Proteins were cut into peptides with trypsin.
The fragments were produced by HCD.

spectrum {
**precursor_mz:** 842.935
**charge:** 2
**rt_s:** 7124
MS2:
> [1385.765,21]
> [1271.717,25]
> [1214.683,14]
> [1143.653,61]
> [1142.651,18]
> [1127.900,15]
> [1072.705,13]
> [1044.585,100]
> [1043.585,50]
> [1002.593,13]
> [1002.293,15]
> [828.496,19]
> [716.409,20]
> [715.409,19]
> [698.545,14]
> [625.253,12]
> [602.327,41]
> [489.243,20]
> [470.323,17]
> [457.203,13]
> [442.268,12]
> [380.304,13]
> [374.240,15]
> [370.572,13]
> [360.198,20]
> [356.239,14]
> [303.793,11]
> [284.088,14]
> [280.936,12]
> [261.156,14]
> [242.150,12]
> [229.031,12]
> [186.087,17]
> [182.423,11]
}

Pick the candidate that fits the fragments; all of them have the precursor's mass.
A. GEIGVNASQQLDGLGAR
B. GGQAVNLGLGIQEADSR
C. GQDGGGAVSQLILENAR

Candidate C.

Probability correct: 99%
Ions assigned:
360.198	y3
489.243	y4
602.327	y5
715.409	y6
828.496	y7
1043.585	y9
1142.651	y10
186.087	b2
284.088	b3-17
625.253	b8-17
442.268	internal SQLI